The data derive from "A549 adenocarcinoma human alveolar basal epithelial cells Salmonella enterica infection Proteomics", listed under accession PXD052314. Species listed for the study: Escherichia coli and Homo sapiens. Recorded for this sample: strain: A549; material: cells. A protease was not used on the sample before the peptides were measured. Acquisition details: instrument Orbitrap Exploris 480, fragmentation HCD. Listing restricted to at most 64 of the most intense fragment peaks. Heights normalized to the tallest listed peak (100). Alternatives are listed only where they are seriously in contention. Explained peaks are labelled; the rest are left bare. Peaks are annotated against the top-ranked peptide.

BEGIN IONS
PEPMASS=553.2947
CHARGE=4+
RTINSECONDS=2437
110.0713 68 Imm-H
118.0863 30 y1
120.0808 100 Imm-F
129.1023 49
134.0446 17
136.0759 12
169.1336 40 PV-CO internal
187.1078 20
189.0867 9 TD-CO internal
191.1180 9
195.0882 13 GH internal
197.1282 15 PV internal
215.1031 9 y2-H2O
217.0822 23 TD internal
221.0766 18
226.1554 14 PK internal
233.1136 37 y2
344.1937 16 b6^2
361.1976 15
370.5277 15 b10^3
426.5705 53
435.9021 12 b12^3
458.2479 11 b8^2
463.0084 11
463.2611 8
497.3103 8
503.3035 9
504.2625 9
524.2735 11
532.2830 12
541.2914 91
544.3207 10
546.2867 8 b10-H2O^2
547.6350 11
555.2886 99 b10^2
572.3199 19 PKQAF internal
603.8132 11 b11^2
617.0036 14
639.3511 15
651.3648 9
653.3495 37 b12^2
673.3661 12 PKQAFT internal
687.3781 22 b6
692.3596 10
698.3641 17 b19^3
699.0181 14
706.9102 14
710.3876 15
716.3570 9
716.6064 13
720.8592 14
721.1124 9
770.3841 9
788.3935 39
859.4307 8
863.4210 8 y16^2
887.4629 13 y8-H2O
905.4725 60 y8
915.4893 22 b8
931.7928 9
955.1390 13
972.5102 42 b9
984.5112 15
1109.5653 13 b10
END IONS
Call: RKISSDLDGHPVPKQAFTDV (prob. 0.90)
Chemical formula: C97H156N28O31 | Monoisotopic mass: 2209.1491 Da | Intensity explained: 57% | Bond coverage: 9 of 19 | Protein: Transketolase (TKT, P29401) | Protein positions: 101-120 | Organism: Homo sapiens | Order not shown by the fragments: R1-S4, S5-D6, L7-D8, P13-T18